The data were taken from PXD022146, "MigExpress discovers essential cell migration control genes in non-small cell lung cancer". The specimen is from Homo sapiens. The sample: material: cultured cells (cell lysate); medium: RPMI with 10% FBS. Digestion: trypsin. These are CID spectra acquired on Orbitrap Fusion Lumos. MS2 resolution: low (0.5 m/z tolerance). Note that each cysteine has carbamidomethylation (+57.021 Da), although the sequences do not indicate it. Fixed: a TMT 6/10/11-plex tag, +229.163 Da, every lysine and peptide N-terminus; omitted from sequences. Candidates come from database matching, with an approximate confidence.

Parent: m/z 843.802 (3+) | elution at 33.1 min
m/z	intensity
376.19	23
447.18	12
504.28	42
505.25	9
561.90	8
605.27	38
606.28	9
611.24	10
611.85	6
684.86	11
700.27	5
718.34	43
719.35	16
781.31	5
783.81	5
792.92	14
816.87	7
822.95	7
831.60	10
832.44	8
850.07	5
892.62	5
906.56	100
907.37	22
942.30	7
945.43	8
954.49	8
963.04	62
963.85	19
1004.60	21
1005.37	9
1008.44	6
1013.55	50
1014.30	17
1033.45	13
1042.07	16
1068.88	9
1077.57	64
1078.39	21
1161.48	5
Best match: HSVEVQVNVM[Oxidation]SENILTGAK
Assignment confidence: 99%
Other contenders: none
Mods: oxidation on M10; Formula: C103[13C]8H187N27[15N]2O35S; Calculated mass: 2528.3674 Da; Share of listed intensity explained: 81%; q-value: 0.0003; Protein: Cytosolic acyl coenzyme A thioester hydrolase (ACOT7, O00154); Organism: Homo sapiens; Neutral mass: 2528.384 Da; Residues the ladder does not order: H1-V5, Q6-V7, S11-E12
Peak labels: 376.19: y1, 447.18: y2, 504.28: y3, 605.27: y4, 718.34: y5, 831.60: y6, 945.43: y7, 1161.48: y9, 781.31: b5, 1008.44: b7, 561.90: b8^2, 611.24: b9^2, 684.86: b10^2, 792.92: b12^2, 850.07: b13^2, 906.56: b14^2, 963.04: b15^2, 1013.55: b16^2, 1042.07: b17^2, 1077.57: b18^2, 783.81: b12-18^2, 1004.60: b16-18^2, 954.49: b15-17^2 or b15-18^2, 1033.45: b17-17^2 or b17-18^2, 505.25: y3 M+1, 606.28: y4 M+1, 719.35: y5 M+1